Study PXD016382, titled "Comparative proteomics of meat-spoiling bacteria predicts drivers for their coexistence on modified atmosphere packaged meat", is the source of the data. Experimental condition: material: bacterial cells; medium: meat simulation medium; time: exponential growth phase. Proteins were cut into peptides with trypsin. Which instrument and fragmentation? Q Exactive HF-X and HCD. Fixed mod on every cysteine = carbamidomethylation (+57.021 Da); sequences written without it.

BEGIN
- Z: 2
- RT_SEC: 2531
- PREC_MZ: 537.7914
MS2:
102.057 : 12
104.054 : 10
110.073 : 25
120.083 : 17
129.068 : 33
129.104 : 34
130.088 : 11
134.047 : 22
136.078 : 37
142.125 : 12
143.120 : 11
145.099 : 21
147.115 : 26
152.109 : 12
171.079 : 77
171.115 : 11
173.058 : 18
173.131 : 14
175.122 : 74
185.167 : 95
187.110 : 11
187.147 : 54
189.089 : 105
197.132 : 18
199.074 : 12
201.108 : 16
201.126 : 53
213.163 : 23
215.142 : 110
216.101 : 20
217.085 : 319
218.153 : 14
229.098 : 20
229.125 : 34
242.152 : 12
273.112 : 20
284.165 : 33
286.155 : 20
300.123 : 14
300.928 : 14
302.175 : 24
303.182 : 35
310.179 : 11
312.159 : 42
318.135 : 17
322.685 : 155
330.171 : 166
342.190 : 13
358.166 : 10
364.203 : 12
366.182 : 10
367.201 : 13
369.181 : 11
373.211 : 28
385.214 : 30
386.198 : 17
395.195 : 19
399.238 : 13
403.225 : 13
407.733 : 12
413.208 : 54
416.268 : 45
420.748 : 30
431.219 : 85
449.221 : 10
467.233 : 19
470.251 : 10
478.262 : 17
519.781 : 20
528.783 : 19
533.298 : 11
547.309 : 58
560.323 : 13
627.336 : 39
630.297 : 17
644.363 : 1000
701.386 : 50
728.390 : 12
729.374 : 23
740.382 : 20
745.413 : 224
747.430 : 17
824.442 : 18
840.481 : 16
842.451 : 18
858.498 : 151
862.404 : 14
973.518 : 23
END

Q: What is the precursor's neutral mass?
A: Neutral mass: 1073.568 Da; formula: (m/z − 1.00728) × 2.

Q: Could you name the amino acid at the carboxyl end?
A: R (arginine).

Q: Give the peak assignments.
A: 104.054 -> immonium M | 175.122 -> y1 | 187.147 -> int(LT-CO) | 189.089 -> a2 | 197.132 -> int(LT-H2O) | 199.074 -> b2-H2O | 215.142 -> int(LT) | 217.085 -> b2 | 242.152 -> int(IQ) | 286.155 -> y2-NH3 | 302.175 -> a3 | 303.182 -> y2 | 312.159 -> b3-H2O | 322.685 -> y5++ | 330.171 -> b3 | 342.190 -> int(PMI) | 364.203 -> y6-H2O++ | 373.211 -> y6++ | 399.238 -> y3-NH3 | 403.225 -> a4 | 413.208 -> b4-H2O | 416.268 -> y3 | 420.748 -> y7-H2O++ | 431.219 -> b4 | 470.251 -> int(PMIQ) | 478.262 -> y8-H2O++ | 528.783 -> p-H2O++ | 547.309 -> y4 | 627.336 -> y5-NH3 | 644.363 -> y5 | 728.390 -> y6-NH3 | 745.413 -> y6 | 840.481 -> y7-H2O | 858.498 -> y7 | 973.518 -> y8

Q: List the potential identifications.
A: TDLTPMIQR
Estimated probability: 0.99

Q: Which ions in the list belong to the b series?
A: b2, b3 and b4.

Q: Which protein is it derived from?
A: Peptidase M24 family protein (CKN69_12805, A0A2R8A2B5, Carnobacterium divergens), residues 127 to 135 (shared; other genes: 1).

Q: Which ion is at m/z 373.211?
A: The ion observed at m/z 373.211 is y6++. It represents the last 6 residues (TPMIQR), charge 2+.

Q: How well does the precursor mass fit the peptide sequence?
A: Theoretical m/z = 537.7842, thus error = +13.3 ppm.